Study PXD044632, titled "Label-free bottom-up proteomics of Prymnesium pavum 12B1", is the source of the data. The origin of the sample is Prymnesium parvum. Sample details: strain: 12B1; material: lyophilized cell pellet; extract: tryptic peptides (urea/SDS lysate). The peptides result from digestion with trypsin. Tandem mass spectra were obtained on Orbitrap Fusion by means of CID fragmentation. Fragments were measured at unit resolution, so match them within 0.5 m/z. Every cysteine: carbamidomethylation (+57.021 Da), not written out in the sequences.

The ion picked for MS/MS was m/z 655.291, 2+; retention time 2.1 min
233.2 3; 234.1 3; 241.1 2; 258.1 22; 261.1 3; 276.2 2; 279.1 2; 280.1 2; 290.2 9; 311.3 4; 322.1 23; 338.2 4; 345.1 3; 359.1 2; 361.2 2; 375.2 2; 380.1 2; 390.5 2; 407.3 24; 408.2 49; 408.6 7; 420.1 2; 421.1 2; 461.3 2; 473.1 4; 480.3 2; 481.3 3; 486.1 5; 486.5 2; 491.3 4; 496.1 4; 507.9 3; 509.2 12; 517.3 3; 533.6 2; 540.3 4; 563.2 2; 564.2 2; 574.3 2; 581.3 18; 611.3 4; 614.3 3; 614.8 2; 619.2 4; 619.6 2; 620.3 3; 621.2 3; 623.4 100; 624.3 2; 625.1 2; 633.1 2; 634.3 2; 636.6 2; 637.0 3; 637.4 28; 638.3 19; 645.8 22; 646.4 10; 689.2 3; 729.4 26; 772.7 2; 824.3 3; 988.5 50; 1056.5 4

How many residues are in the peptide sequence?
A total of 11 residues.

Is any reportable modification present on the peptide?
Yes, the peptide is modified: oxidation on M10.

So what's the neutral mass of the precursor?
1308.567 Da, the result of (m/z minus 1.00728) times 2.

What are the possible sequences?
RTVEQDGSDM[+15.9949]R (prob. 95%)

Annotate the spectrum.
{"y2+": 322.1, "y5+": 581.3, "y7+": 824.3, "b2+": 258.1, "b5+": 614.3, "b6+": 729.4, "b9+": 988.5, "y5-H2O+": 563.2, "b2-NH3+": 241.1, "p-H2O++": 646.4}

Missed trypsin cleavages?
Cleavage did not occur after R1; the total is 1.

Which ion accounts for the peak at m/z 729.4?
The peak at m/z 729.4 is the ion b6+, which here means the first 6 residues (RTVEQD), charge 1+.

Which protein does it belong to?
methionine adenosyltransferase (AB1Y20_005107, A0AB34J5M7), residues 223 to 233.